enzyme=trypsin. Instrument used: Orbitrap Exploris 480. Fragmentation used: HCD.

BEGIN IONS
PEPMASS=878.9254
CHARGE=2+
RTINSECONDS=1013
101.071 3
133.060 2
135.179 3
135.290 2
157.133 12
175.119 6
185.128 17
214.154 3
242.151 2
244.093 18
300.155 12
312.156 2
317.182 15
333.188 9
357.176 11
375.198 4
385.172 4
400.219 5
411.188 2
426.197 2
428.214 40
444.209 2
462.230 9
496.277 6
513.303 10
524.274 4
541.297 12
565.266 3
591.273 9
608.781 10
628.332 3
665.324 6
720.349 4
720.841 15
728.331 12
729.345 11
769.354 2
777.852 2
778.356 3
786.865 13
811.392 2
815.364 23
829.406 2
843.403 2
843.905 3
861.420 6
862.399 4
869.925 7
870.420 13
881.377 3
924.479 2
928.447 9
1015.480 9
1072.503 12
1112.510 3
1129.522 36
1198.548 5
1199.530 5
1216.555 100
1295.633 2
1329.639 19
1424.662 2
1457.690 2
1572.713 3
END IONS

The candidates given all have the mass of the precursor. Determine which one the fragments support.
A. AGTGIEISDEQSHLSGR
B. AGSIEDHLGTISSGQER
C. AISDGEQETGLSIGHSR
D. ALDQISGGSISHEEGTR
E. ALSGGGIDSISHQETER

D, peptide ALDQISGGSISHEEGTR. Matches (b and y ions) = 3 for A, 3 for B, 6 for C, 28 for D and 5 for E.

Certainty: 99%
Explained peaks:
1216.555  y12
428.214  b4
1129.522  y11
815.364  y7
1329.639  y13
244.093  int(DQ)
185.128  b2
720.841  y14-NH3^2
870.420  p-NH3^2
786.865  y15^2
157.133  a2
1072.503  y10
728.331  y6
300.155  b3
541.297  b5
729.345  y14^2
357.176  int(LDQ)
513.303  a5
608.781  y12^2
462.230  y4
333.188  y3
1015.480  y9
928.447  y8
591.273  y5
869.925  p-H2O^2
665.324  y13^2
175.119  y1
1198.548  y12-H2O
1199.530  y12-NH3
400.219  a4
524.274  b5-NH3
720.349  y14-H2O^2
628.332  b6
565.266  y11^2
843.905  y16^2 M+1
101.071  imm. Q
214.154  int(QI-CO)
778.356  y15-NH3^2
1572.713  y15
444.209  int(DQIS)
811.392  b9-H2O
843.403  y16^2
1295.633  b13
411.188  b4-NH3
242.151  int(QI)
829.406  b9
1424.662  b14
924.479  b10-H2O
1457.690  y14